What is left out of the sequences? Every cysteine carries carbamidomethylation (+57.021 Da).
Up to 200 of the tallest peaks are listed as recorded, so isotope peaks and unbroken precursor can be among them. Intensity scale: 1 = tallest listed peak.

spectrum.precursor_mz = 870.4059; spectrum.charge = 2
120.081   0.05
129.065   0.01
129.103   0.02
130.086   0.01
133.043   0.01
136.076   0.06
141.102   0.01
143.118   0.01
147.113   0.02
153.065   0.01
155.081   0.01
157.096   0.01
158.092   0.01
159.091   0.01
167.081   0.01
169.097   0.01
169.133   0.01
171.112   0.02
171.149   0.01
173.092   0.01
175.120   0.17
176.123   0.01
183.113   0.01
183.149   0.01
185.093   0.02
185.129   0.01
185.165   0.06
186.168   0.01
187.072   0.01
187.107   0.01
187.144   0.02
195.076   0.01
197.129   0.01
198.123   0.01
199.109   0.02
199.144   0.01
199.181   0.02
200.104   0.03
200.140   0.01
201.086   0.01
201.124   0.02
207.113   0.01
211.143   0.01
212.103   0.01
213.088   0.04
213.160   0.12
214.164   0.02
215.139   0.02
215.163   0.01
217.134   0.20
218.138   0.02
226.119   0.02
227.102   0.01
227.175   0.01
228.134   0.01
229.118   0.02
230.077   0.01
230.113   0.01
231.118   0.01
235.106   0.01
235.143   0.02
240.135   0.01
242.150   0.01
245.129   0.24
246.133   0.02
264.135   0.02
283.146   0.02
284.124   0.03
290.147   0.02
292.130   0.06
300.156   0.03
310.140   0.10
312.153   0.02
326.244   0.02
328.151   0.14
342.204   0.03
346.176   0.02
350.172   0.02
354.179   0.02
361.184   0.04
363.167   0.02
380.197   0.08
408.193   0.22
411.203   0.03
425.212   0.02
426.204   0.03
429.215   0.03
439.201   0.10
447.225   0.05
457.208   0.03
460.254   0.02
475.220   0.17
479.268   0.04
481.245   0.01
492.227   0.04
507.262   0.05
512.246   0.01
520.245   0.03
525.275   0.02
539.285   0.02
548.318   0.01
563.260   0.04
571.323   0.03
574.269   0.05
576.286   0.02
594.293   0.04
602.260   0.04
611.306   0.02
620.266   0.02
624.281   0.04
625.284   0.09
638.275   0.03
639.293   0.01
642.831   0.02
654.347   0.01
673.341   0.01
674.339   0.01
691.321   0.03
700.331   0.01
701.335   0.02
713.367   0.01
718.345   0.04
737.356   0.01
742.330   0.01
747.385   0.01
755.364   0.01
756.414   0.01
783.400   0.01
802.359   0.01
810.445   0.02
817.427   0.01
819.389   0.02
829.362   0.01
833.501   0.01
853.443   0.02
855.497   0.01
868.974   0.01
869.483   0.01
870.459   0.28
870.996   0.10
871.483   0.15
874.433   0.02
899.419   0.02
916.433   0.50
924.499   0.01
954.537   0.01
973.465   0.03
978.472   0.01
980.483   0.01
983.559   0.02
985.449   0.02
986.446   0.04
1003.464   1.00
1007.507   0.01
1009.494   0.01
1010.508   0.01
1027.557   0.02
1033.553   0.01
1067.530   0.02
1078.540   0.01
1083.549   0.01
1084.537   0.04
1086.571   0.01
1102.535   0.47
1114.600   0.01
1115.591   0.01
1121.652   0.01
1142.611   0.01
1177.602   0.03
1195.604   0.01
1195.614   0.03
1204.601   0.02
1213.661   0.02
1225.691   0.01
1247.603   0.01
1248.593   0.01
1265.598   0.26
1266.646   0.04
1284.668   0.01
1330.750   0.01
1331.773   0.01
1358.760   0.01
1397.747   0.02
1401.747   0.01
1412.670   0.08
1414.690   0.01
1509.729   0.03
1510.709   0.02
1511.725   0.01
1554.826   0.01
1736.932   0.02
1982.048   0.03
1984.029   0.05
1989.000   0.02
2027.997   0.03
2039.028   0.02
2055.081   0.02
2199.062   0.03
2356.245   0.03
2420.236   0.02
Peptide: (ac)-STPFYVSPQQAMADR
Assignment confidence: 99%
Not ruled out: n/a
Mods: acetylation on the N-terminus; Molecular formula: C76H114N20O25S; Source protein: Proteasome subunit alpha (prcA, A0ABY3ZA89); Precursor neutral mass: 1738.797 Da
Peak annotations:
  175.120 y1
  290.147 y2
  361.184 y3
  492.227 y4
  563.260 y5
  691.321 y6
  916.433 y8
  1003.464 y9
  1102.535 y10
  1265.598 y11
  1412.670 y12
  1509.729 y13
  755.364 y13^2
  328.151 b3
  475.220 b4
  737.356 b6
  1248.593 b11
  158.092 y1-17
  802.359 y7-17
  985.449 y9-18
  986.446 y9-17
  213.088 b2-18
  310.140 b3-18
  457.208 b4-18
  300.156 a3
  447.225 a4
  157.096 internal SP-28
  167.081 internal SP-18
  169.097 internal VS-18
  171.112 internal TP-28
  185.093 internal SP
  187.072 internal AD
  187.107 internal VS
  198.123 internal PQ-28
  199.109 internal TP
  200.104 internal QA
  217.134 internal PF-28
  226.119 internal PQ
  245.129 internal PF
  346.176 internal TPF
  350.172 internal YVS
  354.179 internal PQQ
  408.193 internal PFY
  425.212 internal PQQA
  507.262 internal PFYV
  594.293 internal PFYVS
  120.081 imm F
  136.076 imm Y
  176.123 y1+i
  218.138 internal PF-28+i
  246.133 internal PF+i

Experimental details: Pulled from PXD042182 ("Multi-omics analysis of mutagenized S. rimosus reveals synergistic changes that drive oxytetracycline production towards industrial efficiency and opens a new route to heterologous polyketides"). Sample from Streptomyces rimosus subsp. rimosus. Experimental condition: material: cells. The sample was digested using trypsin. Mass spectrometer used: Q Exactive HF. Where isotope peaks gave a fragment's charge, it was converted to its singly charged m/z.